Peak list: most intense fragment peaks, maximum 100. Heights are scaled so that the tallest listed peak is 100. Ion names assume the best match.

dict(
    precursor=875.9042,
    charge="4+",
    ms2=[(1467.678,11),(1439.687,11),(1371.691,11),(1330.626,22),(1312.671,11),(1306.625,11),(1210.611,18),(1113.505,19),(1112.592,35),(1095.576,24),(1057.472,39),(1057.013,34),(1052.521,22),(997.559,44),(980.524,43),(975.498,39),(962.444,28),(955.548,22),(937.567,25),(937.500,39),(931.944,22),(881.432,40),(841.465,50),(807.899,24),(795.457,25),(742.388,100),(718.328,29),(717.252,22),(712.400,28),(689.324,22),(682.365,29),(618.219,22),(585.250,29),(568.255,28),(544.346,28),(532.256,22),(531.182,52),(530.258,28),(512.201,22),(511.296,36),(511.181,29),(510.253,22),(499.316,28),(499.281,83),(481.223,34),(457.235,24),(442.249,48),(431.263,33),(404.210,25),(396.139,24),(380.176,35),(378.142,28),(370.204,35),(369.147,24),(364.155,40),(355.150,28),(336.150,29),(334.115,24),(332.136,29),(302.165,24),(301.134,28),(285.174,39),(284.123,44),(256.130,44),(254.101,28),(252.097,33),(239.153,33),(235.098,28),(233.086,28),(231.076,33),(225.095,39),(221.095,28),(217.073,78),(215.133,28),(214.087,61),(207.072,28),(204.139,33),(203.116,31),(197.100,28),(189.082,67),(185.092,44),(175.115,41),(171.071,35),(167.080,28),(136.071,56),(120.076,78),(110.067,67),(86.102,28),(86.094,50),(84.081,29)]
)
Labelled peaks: 175.115: y1 | 742.388: y7 | 997.559: y9 | 499.281: y9++ | 1112.592: y10 | 807.899: y14++ | 881.432: y15++ | 931.944: y16++ | 1057.013: y18++ | 1371.691: y25++ | 364.155: b3 | 511.181: b4 | 442.249: y4-NH3 | 980.524: y9-NH3 | 1095.576: y10-NH3 | 1210.611: y11-NH3 | 336.150: a3 | 284.123: internal PGE | 531.182: internal HYDD | 86.094: immonium L/I
Peptide: SEFM(+15.99)TM(+15.99)TSGTGLLYSTFSHYDDVRPGEVGQR (probable, 90%)
Monoisotopic mass: 3499.5660 Da
Mass error: +6.2 ppm
Explained intensity: 27%
Backbone bonds with an ion: 11 of 30
Source protein: Large ribosomal subunit assembly factor BipA (bipA, P0A3B3)
Protein positions: 453-483
Organism: Escherichia coli
Neutral mass: 3499.588 Da

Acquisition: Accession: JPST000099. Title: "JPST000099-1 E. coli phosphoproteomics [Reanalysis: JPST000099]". The sample was taken from Escherichia coli. Recorded for this sample: extract: phosphopeptide enrichment. Enzymatic digestion was performed using trypsin. Recorded on TripleTOF 5600.